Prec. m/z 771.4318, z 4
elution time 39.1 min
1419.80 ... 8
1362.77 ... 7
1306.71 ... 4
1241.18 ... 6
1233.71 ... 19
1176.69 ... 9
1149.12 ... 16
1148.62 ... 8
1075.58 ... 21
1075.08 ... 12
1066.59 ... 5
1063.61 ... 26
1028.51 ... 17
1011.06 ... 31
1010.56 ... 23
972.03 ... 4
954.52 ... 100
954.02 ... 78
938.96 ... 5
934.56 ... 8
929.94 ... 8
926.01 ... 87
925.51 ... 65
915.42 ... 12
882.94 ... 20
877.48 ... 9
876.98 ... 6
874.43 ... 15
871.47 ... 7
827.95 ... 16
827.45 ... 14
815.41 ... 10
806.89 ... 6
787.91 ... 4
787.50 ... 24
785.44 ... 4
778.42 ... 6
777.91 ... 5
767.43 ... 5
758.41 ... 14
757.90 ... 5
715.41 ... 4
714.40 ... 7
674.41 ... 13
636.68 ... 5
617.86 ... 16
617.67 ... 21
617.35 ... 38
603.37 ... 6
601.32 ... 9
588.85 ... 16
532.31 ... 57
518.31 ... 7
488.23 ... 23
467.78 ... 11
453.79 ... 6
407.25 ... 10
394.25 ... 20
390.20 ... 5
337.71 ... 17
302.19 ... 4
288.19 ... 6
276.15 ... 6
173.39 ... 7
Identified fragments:
276.15: y2
488.23: y4
601.32: y5
714.40: y6
785.44: y7
777.91: y14²⁺
827.45: y15²⁺
876.98: y16²⁺
925.51: y17²⁺
954.02: y18²⁺
1010.56: y19²⁺
1075.08: y20²⁺
1148.62: y21²⁺
407.25: b3
603.37: b5
302.19: b5²⁺
674.41: b6
337.71: b6²⁺
787.50: b7
394.25: b7²⁺
934.56: b8
467.78: b8²⁺
1063.61: b9
532.31: b9²⁺
1176.69: b10
588.85: b10²⁺
1233.71: b11
767.43: y7-H2O
390.20: LFE internal
778.42: y14²⁺ M+1
827.95: y15²⁺ M+1
877.48: y16²⁺ M+1
926.01: y17²⁺ M+1
954.52: y18²⁺ M+1
1011.06: y19²⁺ M+1
1075.58: y20²⁺ M+1
1149.12: y21²⁺ M+1
Call: RLHPVALFELGPVVQRPTESAAILPDEK
Certainty: 0.99
PTMs: none
Chemical formula: C140H228N38O40
Theoretical neutral mass: 3081.6975 Da
Error: +0.2 ppm
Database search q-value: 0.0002
Protein: Phenylalanine--tRNA ligase beta subunit (pheT, A0A0D8FSR6)
Position in protein: 576-603
Neutral mass: 3081.698 Da

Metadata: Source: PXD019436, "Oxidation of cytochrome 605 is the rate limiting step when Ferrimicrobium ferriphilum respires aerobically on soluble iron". The biological source of the sample is Ferrimicrobium acidiphilum DSM 19497. Sample conditions: run type: fraction series; strain: DSM 19497; material: cells; fraction: basic reverse phase fraction 03. Protease used: trypsin. The instrument in this experiment was Orbitrap Fusion; ions were fragmented by HCD.